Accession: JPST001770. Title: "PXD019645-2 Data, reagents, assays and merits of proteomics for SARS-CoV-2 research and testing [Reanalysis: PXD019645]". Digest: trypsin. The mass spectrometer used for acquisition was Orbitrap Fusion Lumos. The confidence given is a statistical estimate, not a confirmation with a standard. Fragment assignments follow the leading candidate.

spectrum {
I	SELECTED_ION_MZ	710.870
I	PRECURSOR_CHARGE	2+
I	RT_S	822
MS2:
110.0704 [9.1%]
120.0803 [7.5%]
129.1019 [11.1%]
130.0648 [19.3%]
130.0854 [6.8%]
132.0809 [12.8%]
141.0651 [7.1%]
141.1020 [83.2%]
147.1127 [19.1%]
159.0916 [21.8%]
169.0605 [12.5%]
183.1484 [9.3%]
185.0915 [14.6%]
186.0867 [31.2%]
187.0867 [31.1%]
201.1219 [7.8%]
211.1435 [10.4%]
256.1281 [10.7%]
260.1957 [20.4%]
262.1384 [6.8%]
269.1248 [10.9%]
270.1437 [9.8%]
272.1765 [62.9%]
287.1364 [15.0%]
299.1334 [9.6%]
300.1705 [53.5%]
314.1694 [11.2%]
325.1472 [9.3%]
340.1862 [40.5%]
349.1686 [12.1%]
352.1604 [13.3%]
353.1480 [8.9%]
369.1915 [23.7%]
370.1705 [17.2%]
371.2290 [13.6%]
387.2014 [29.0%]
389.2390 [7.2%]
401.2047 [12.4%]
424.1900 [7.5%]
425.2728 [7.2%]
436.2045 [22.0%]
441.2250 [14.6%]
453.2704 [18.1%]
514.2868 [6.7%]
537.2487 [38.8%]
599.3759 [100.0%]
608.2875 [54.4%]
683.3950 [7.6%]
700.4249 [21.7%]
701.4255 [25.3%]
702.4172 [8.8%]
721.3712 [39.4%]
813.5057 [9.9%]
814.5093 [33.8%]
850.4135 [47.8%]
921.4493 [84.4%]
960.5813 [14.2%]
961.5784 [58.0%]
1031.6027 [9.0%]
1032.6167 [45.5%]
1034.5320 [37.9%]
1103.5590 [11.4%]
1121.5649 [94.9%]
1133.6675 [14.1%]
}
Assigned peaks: 147.1127 y1; 262.1384 y2; 349.1686 y3; 436.2045 y4; 537.2487 y5; 608.2875 y6; 721.3712 y7; 850.4135 y8; 921.4493 y9; 1034.5320 y10; 1121.5649 y11; 300.1705 b2; 387.2014 b3; 129.1019 y1-H2O; 130.0854 y1-NH3; 1103.5590 y11-H2O; 369.1915 b3-H2O; 272.1765 a2; 201.1219 SL internal; 314.1694 LAE internal; 401.2047 SLAE internal; 159.0916 immonium W
Proposed peptide: LWSLAEIATSSDK
Confidence: confident, 99%
PTMs: none | Intensity explained: 46% | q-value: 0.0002 | Measured neutral mass: 1419.725 Da | Order taken from the database: L1-W2